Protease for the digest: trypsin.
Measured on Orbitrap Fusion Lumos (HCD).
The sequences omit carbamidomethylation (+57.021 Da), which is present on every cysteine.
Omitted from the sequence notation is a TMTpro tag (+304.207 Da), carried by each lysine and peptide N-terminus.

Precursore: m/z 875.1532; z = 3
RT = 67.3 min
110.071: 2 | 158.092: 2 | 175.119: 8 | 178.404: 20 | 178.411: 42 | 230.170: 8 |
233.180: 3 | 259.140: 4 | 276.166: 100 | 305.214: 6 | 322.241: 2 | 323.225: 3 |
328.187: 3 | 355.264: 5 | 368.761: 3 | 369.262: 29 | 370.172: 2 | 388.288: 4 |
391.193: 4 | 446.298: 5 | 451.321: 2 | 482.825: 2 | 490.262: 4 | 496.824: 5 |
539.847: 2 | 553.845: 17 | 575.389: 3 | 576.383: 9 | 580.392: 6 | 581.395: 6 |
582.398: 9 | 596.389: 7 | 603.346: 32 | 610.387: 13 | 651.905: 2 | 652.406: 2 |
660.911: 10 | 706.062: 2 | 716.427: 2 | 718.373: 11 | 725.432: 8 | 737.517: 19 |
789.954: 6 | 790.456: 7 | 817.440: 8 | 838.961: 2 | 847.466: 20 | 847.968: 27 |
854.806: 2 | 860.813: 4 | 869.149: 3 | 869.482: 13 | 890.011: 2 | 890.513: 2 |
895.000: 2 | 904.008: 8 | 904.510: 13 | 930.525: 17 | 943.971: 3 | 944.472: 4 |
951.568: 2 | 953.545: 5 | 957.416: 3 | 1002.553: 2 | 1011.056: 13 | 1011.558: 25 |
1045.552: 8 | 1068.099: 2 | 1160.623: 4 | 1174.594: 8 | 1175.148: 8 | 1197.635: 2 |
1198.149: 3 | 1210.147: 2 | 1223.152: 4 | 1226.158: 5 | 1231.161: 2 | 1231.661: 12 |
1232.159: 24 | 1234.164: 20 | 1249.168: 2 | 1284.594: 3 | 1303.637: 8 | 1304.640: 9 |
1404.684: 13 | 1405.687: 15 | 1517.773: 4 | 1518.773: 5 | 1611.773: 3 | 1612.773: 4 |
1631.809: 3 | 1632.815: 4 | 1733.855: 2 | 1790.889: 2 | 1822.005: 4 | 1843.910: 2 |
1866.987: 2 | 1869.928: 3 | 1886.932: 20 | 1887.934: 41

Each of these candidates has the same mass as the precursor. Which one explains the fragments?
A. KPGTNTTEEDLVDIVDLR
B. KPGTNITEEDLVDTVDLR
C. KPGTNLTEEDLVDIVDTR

Option C: KPGTNLTEEDLVDIVDTR. For the b and y ions, the match counts are 10 for A, 26 for B and 29 for C.

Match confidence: very high
Ion assignments: 158.092 -> y1-NH3, 175.119 -> y1, 259.140 -> y2-NH3, 276.166 -> y2, 305.214 -> whole tag, 328.187 -> DLV internal, 369.262 -> b1++, 370.172 -> PGTN internal, 391.193 -> y3, 446.298 -> b3++, 490.262 -> y4, 496.824 -> b4++, 553.845 -> b5++, 603.346 -> y5, 610.387 -> b6++, 651.905 -> b7-H2O++, 652.406 -> b7-H2O++ M+1, 660.911 -> b7++, 716.427 -> b8-H2O++, 718.373 -> y6, 725.432 -> b8++, 737.517 -> b1, 789.954 -> b9++, 790.456 -> b9++ M+1, 817.440 -> y7, 838.961 -> b10-NH3++, 847.466 -> b10++, 847.968 -> b10++ M+1, 869.149 -> precursor-H2O+++, 869.482 -> precursor-NH3+++, 895.000 -> b11-H2O++, 904.008 -> b11++, 904.510 -> b11++ M+1, 930.525 -> y8, 943.971 -> y17++, 944.472 -> y17++ M+1, 953.545 -> b12++, 1011.056 -> b13++, 1011.558 -> b13++ M+1, 1045.552 -> y9, 1174.594 -> y10, 1303.637 -> y11, 1304.640 -> y11 M+1, 1404.684 -> y12, 1405.687 -> y12 M+1, 1517.773 -> y13, 1518.773 -> y13 M+1, 1631.809 -> y14, 1632.815 -> y14 M+1, 1886.932 -> y17, 1887.934 -> y17 M+1